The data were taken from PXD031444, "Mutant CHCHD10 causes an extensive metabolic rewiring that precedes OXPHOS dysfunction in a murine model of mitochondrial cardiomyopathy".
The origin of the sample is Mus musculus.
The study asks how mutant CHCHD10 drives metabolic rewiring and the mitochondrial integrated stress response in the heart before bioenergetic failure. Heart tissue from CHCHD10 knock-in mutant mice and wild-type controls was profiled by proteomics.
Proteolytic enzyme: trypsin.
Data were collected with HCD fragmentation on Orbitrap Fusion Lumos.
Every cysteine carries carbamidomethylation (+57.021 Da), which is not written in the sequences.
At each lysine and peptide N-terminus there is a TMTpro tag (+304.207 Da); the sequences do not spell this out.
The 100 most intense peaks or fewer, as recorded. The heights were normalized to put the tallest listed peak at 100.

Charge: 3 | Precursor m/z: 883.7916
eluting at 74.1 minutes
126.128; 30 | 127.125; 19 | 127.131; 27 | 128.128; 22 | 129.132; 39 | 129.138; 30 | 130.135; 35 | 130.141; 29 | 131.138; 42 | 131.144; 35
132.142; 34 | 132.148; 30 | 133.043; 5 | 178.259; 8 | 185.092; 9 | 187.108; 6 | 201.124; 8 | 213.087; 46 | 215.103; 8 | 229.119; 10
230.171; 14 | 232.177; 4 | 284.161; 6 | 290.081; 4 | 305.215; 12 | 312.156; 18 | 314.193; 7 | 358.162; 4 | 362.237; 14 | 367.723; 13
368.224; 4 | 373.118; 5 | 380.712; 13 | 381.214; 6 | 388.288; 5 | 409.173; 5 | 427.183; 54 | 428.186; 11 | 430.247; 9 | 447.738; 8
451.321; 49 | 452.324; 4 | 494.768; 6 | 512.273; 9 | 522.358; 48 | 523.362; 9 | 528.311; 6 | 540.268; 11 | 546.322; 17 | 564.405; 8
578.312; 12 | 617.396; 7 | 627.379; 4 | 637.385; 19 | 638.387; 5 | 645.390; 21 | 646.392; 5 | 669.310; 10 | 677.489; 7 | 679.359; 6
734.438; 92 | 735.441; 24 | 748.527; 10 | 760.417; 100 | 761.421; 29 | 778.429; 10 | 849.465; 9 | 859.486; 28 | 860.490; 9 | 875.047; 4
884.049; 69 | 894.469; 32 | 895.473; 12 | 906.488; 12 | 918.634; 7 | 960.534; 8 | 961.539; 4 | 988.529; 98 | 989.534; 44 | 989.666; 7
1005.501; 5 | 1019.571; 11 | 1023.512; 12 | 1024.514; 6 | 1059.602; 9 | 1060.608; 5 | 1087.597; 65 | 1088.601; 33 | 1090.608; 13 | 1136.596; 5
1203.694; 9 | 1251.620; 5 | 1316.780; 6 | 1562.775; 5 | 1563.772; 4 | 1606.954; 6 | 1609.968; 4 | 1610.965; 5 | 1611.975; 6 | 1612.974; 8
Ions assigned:
ion	m/z
reporter ion	126.128
reporter ion	127.125
reporter ion	127.131
reporter ion	128.128
reporter ion	129.132
reporter ion	129.138
reporter ion	130.135
reporter ion	130.141
reporter ion	131.138
reporter ion	131.144
reporter ion	132.142
reporter ion	132.148
imm(C(cam))	133.043
PS internal	185.092
SV internal	187.108
VE-CO internal	201.124
PD internal	213.087
VD internal	215.103
VE internal	229.119
PSV internal	284.161
EC internal	290.081
tag ion	305.215
VPD internal	312.156
DLE internal	358.162
b1	362.237
y4++	367.723
y4++ iso1	368.224
CPD internal	373.118
PDVD internal	427.183
PDVD internal iso1	428.186
y5++	447.738
y1	451.321
y1 iso1	452.324
y2	522.358
y2 iso1	523.362
b3-H2O	528.311
PDVDL internal	540.268
b3	546.322
a4	617.396
b4-H2O	627.379
y3	637.385
y3 iso1	638.387
b4	645.390
b4 iso1	646.392
PDVDLE internal	669.310
y4	734.438
y4 iso1	735.441
b5	760.417
b5 iso1	761.421
b6	859.486
b6 iso1	860.490
y5	894.469
y5 iso1	895.473
a7	960.534
a7 iso1	961.539
b7	988.529
b7 iso1	989.534
y6-H2O	1005.501
y6	1023.512
y6 iso1	1024.514
a8	1059.602
a8 iso1	1060.608
b8	1087.597
b8 iso1	1088.601
y7	1136.596
y8	1251.620
y11	1562.775
y11 iso1	1563.772
Candidate sequences:
* GPSVDVEVPDVDLECPDAK [confident, 99%]
Elemental formula: C102[13C]14H187N23[15N]4O40S | Precursor error: +1.1 ppm | Explained intensity: 82% | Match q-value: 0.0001 | From protein: AHNAK nucleoprotein (Ahnak, E9Q616) | Organism: Mus musculus | Precursor neutral mass: 2648.353 Da | Order not fixed by the main ion series: P2-S3, P9-V11